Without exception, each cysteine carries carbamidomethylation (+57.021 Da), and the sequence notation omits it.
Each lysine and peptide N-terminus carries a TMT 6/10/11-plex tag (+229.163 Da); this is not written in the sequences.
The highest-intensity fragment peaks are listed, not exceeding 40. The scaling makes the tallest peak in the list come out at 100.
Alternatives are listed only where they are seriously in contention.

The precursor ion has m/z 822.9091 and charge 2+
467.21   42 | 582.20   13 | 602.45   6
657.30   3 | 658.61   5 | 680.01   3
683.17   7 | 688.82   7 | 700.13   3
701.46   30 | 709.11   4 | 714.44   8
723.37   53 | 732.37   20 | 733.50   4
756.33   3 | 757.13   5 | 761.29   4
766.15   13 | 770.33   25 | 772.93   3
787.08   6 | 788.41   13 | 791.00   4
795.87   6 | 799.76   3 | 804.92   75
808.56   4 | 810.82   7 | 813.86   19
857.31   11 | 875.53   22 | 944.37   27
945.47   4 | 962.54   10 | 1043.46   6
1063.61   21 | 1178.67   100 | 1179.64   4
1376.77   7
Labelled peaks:
467.21,y4
582.20,y5 +D
683.17,y6 +T
770.33,y7 +S
857.31,y8 +S
944.37,y9 +S
1043.46,y10 +V
602.45,b4
701.46,b5 +V
788.41,b6 +S
875.53,b7 +S
962.54,b8 +S
1063.61,b9 +T
1178.67,b10 +D
1376.77,b12 +PT
813.86,prec-H2O++
945.47,y9 isotope
1179.64,b10 isotope
Possible identities:
1. TLSAVSSSTDPTSY	99%
Chemical formula: C67[13C]4H114N15[15N]O28; Calculated mass: 1643.8093 Da; Matched intensity: 60%; Protein match: Ornithine aminotransferase, mitochondrial (Oat, P04182); Position in protein: 181-194; Protein's organism: Rattus norvegicus; Precursor neutral mass: 1643.804 Da

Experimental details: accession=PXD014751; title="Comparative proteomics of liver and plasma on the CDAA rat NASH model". The sample was prepared from Rattus norvegicus. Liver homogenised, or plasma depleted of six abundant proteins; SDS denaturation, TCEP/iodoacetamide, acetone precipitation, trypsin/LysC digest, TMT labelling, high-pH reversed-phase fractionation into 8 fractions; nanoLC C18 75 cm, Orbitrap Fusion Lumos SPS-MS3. Recorded for this sample: strain: Han Wistar (RjHan:WI); time: 12 weeks on diet; diet: CDAA and CSAA animals mixed in one TMT plex. Digestion of the proteins employed trypsin. The spectra come from Orbitrap Fusion Lumos, and fragmentation was by CID. MS2 resolution: low (0.5 m/z tolerance).